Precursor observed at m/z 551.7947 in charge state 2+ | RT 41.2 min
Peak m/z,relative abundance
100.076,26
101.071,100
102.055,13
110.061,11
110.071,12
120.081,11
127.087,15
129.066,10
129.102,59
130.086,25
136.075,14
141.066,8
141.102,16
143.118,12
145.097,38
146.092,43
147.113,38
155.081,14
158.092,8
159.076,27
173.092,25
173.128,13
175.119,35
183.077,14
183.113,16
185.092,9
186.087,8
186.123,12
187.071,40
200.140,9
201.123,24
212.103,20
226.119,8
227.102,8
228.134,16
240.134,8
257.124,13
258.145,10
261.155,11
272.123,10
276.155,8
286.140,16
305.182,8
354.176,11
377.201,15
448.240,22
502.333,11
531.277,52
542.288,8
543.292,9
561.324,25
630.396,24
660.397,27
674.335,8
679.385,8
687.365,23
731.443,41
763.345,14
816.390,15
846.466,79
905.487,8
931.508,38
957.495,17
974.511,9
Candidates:
* [+57.0215]-AQDTGATLLR: very likely, 90%
Mods: carbamidomethylation on the N-terminus; Chemical formula: C45H79N15O17; Theoretical neutral mass: 1101.5778 Da; Share of listed intensity explained: 26%; Bonds covered: 6 of 9; Precursor neutral mass: 1101.575 Da; Residues the ladder does not order: G5-A6, T7-L9
Matched peaks:
ion	m/z
y1	175.119
y4	502.333
y6	630.396
y7	731.443
y8	846.466
b1	129.066
b2	257.124
y1-NH3	158.092
y9-NH3	957.495
a1	101.071

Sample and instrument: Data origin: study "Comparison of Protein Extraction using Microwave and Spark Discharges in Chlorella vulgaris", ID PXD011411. This one is from Chlorella vulgaris. Experimental condition: material: whole cells; treatment: spark discharge; extract: pellet; time: directly processed. Digested with trypsin. Recorded with HCD fragmentation (instrument: Q Exactive).